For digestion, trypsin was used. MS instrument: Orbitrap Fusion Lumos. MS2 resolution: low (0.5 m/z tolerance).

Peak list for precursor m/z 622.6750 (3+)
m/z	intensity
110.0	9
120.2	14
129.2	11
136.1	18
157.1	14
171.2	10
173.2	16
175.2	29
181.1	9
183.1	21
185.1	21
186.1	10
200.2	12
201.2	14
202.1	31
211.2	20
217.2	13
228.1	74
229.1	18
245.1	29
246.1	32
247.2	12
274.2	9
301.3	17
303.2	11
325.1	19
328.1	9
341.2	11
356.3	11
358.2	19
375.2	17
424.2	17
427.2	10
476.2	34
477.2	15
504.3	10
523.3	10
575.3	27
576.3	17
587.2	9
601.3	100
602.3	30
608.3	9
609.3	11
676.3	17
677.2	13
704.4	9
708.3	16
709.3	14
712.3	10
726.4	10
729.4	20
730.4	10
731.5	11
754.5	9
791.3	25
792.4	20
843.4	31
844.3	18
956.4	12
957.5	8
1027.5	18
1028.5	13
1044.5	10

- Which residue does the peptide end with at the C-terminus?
  R, arginine.

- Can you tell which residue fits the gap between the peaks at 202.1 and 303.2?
  The residue matching the gap of 101.1 is threonine (T), residue mass 101.0.

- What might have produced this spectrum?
  SNTPLNVLALNQPETVR
Confidence: 0.99

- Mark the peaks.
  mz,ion
157.1,y1-H2O
175.2,y1
202.1,b2
274.2,y2
301.3,y5++
303.2,b3
358.2,y3-NH3
375.2,y3
504.3,y4
601.3,y5
602.3,y5 iso1
609.3,b6-H2O
708.3,b7-H2O
712.3,y6-NH3
726.4,b7
729.4,y6
730.4,y6 iso1
843.4,y7
844.3,y7 iso1
956.4,y8
957.5,y8 iso1
1027.5,y9
1028.5,y9 iso1

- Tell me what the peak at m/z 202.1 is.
  The m/z 202.1 peak is b2, meaning the first 2 residues (SN), charge 1+.

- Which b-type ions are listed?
  b2, b3 and b7.

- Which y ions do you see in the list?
  y1, y2, y3, y4, y5, y6, y7, y8 and y9.

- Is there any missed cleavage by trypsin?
  No, none.